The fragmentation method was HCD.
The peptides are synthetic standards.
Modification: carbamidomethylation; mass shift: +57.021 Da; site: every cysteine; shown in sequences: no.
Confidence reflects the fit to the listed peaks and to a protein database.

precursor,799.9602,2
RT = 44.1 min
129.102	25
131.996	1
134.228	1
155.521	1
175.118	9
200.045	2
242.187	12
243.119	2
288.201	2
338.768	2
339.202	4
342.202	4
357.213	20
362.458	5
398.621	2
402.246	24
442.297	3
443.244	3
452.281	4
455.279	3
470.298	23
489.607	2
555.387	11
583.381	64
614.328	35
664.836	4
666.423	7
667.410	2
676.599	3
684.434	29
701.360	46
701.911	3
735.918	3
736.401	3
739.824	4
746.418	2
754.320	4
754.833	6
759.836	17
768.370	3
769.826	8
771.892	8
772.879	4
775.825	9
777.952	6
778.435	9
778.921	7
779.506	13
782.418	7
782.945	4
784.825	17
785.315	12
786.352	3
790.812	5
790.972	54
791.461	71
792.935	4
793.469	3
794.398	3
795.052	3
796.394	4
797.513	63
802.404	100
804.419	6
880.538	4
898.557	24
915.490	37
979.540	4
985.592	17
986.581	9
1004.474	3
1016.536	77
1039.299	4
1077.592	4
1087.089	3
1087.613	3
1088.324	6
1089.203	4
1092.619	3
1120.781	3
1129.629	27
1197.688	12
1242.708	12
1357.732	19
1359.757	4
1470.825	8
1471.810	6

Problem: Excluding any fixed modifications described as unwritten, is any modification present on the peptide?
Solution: Nope.

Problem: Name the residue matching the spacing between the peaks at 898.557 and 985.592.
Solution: The gap equals 87.035 and corresponds to serine (S), which has a residue mass of 87.032.

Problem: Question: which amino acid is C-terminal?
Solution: The residue is arginine (R).

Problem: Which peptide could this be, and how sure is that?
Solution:
  KLDLLTITSPDNLR: 99%

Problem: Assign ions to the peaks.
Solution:
  175.118 y1
  242.187 b2
  288.201 y2
  339.202 b3-H2O
  342.202 internal-LDL
  357.213 b3
  402.246 y3
  452.281 b4-H2O
  470.298 b4
  555.387 a5
  583.381 b5
  614.328 y5
  666.423 b6-H2O
  667.410 b6-NH3
  684.434 b6
  701.360 y6
  735.918 y13++
  779.506 b7-H2O
  797.513 b7
  802.404 y7
  880.538 b8-H2O
  898.557 b8
  915.490 y8
  985.592 b9
  1016.536 y9
  1129.629 y10
  1197.688 b11
  1242.708 y11
  1357.732 y12
  1470.825 y13

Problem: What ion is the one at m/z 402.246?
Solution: m/z 402.246 corresponds to y3, i.e. the last 3 residues (NLR), charge 1+.

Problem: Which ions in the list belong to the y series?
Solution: y1, y2, y3, y5, y6, y7, y8, y9, y10, y11, y12 and y13.

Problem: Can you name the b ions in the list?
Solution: b2, b3, b4, b5, b6, b7, b8, b9 and b11.

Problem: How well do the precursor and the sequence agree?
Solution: Compared with the calculated m/z (799.9592), the error amounts to +1.2 ppm.